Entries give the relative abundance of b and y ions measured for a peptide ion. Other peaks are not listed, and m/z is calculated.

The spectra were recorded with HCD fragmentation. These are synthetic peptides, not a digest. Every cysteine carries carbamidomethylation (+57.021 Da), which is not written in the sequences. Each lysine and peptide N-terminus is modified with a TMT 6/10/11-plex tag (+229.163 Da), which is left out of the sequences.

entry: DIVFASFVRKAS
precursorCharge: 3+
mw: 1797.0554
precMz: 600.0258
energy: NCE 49
mass_to_charge: [345.197,458.281,534.345,557.350,704.418,775.455,862.487,1009.556,1094.652,1241.720]
ab: [100,70,14,70,29,15,10,3,4,4]
ann: ["b1","b2","y3","b3","b4","b5","b6","b7","y8","y9"]

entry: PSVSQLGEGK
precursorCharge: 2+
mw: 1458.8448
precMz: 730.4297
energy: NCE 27
mass_to_charge: [376.276,414.255,433.297,513.323,562.340,600.355,619.361,728.414,732.445,841.498,860.504,898.520,947.536,1027.562,1046.604,1133.636]
ab: [29,42,100,76,14,29,90,53,44,38,13,9,72,57,13,9]
ann: ["y1","b2","y2","b3","y3","b4","y4","b5","y5","b6","y6","b7","y7","b8","y8","y9"]

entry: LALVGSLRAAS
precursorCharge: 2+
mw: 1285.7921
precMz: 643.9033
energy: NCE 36
mass_to_charge: [177.087,343.254,404.225,414.291,517.309,520.345,527.375,555.863,591.382,626.444,661.363,683.465,760.431,770.497,873.515,883.581,944.552]
ab: [9,100,7,87,9,84,70,19,57,69,50,28,55,52,39,15,99]
ann: ["y2","b1","y4","b2","y5","b8^2","b3","b9^2","b10^2","b4","y7","b5","y8","b6","y9","b7","y10"]

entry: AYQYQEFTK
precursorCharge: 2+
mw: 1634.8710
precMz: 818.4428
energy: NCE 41
mass_to_charge: [301.207,376.276,464.271,477.323,592.329,624.392,753.434,755.393,881.493,883.451,1012.494,1044.556,1159.562,1172.615,1335.678]
ab: [100,39,67,28,76,23,14,25,8,20,16,7,3,2,1]
ann: ["b1","y1","b2","y2","b3","y3","y4","b4","y5","b5","b6","y6","b7","y7","y8"]

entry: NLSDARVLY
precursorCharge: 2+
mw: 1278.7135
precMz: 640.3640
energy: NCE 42
mass_to_charge: [182.081,295.165,311.190,344.213,443.751,457.297,493.285,544.329,549.827,550.335,621.372,659.356,730.393,736.399,823.431,936.515]
ab: [7,7,2,36,26,22,3,17,2,6,84,100,20,4,4,5]
ann: ["y1","y2","y5^2","b1","b6^2","b2","b7^2","b3","b8^2","y4","y5","b4","b5","y6","y7","y8"]

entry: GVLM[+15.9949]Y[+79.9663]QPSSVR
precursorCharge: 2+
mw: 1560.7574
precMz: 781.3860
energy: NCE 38
mass_to_charge: [175.119,274.187,287.192,361.219,386.260,448.251,499.344,545.304,646.380,673.363,889.409,916.392,1017.468,1114.521,1176.512]
ab: [97,30,65,33,100,7,73,44,15,8,7,12,13,5,4]
ann: ["y1","y2","b1","y3","b2","y4","b3","y5","b4","y6","b5","y7","b6","b7","y9"]

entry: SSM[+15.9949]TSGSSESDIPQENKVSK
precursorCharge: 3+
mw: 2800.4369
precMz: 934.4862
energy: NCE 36
mass_to_charge: [317.202,404.234,460.321,463.308,517.342,551.270,562.376,581.863,645.893,652.317,694.419,739.349,750.961,796.371,808.475,851.991,883.403,916.512,919.634,960.028,970.435,1003.544,1032.055,1033.677,1075.571,1099.478,1126.094,1162.720,1301.536,1387.831,1414.620]
ab: [13,11,5,29,14,6,17,9,4,6,100,7,38,6,3,6,8,2,6,4,2,2,2,10,7,3,2,7,19,36,5]
ann: ["b1","b2","y4^2","y2","y5^2","b3","y3","y6^2","y7^2","b4","y8^2","b5","y9^2","b6","y10^2","y11^2","b7","y12^2","y4","y13^2","b8","y14^2","y15^2","y5","y16^2","b9","y17^2","y6","b11","y8","b12"]

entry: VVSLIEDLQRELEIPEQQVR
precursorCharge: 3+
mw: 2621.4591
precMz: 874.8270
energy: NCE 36
mass_to_charge: [175.119,274.187,329.239,378.704,402.246,428.307,515.339,530.305,628.423,659.347,691.914,698.881,741.507,756.400,762.910,812.977,819.452,869.484,870.550,876.966,877.498,934.041,941.487,982.567,985.577,998.029,998.527,1047.088,1054.571,1098.087,1111.118,1111.611,1147.621,1175.147,1224.681,1226.719,1240.653,1753.990,1867.074]
ab: [20,3,29,3,2,15,10,21,17,2,8,3,16,41,3,6,100,36,15,23,62,37,4,2,50,7,17,15,7,24,7,17,40,6,9,5,15,2,2]
ann: ["y1","y2","b1","y6^2","y3","b2","b3","y4","b4","y5","b10^2","y11^2","b5","y6","y12^2","b12^2","y13^2","y7","b6","y14^2","b13^2","b14^2","y15^2","b15^2","b7","y16^2","y8","b16^2","y17^2","y18^2","b17^2","y9","y19^2","b18^2","b19^2","b9","y10","b13","b14"]